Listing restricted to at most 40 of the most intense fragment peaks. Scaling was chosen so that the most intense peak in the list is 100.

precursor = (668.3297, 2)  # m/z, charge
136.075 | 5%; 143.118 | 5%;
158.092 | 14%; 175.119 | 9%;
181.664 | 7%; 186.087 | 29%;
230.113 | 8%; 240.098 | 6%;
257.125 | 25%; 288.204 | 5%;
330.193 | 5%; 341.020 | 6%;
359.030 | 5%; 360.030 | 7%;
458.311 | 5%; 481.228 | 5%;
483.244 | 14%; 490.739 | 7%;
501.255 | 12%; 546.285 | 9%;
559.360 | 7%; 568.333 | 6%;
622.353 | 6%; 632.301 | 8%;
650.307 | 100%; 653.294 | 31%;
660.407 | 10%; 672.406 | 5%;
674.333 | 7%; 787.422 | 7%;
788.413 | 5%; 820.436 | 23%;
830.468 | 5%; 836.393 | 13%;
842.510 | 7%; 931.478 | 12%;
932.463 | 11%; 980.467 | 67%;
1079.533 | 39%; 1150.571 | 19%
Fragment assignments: 175.119 y1, 288.204 y2, 458.311 y4, 559.360 y5, 660.407 y6, 820.436 y7, 980.467 y8, 490.739 y8++, 1079.533 y9, 1150.571 y10, 186.087 b2, 257.125 b3, 240.098 b3-NH3, 158.092 a2
Candidates:
  NAAVC[Carbamidomethyl]C[Carbamidomethyl]TTGILR | 0.99
PTMs: carbamidomethylation on C5 and carbamidomethylation on C6
Formula: C53H94N18O18S2
Bond coverage: 9 of 11
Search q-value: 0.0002
Protein's organism: Mycobacterium tuberculosis
Neutral mass: 1334.645 Da
Stretches of unproven order: N1-A2, G9-I10

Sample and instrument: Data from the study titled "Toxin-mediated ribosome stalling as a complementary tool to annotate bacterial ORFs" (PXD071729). Taxonomy: Mycobacterium tuberculosis H37Rv. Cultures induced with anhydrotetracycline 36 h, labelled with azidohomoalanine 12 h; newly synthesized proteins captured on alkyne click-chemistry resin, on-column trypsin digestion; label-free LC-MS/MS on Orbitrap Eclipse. Enzymatic digestion was performed using trypsin. The instrument was Orbitrap Eclipse.